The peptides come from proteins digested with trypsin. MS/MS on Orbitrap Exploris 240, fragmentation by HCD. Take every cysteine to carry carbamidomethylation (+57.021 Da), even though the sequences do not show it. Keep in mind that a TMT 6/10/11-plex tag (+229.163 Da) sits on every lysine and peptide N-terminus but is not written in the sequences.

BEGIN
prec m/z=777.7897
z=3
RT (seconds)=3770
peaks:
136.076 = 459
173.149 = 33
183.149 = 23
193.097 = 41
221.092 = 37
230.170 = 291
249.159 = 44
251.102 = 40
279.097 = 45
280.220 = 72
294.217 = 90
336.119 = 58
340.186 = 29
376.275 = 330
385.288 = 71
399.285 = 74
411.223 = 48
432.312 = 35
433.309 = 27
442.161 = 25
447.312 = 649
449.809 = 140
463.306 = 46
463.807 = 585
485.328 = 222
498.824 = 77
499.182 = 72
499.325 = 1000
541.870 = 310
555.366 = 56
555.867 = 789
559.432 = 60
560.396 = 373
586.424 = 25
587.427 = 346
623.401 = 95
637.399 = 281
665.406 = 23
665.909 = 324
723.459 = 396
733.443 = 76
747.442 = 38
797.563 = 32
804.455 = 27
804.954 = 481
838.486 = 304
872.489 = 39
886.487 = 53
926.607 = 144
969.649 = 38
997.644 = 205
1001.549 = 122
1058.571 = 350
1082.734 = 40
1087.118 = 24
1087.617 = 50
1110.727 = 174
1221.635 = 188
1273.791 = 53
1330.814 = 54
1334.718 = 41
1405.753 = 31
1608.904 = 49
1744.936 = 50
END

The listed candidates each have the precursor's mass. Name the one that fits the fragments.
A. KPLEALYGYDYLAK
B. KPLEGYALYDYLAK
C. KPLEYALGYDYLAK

Candidate A.

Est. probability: 99%
Assignments: 136.076 -> imm(Y) | 193.097 -> internal-YG-CO | 221.092 -> internal-YG | 230.170 -> whole tag | 251.102 -> internal-YD-CO | 279.097 -> internal-YD | 294.217 -> b1++ | 336.119 -> internal-GYD | 340.186 -> internal-PLE | 376.275 -> y1 | 399.285 -> b3++ | 411.223 -> internal-PLEA | 442.161 -> internal-YDY | 447.312 -> y2 | 463.807 -> b4++ | 499.182 -> internal-YGYD | 499.325 -> b5++ | 555.867 -> b6++ | 559.432 -> a1 | 560.396 -> y3 | 587.427 -> b1 | 637.399 -> b7++ | 665.909 -> b8++ | 723.459 -> y4 | 747.442 -> b9++ | 797.563 -> b3 | 804.954 -> b10++ | 838.486 -> y5 | 886.487 -> b11++ | 926.607 -> b4 | 969.649 -> a5 | 997.644 -> b5 | 1001.549 -> y6 | 1058.571 -> y7 | 1082.734 -> a6 | 1110.727 -> b6 | 1221.635 -> y8 | 1273.791 -> b7 | 1330.814 -> b8 | 1334.718 -> y9 | 1405.753 -> y10 | 1608.904 -> b10 | 1744.936 -> y13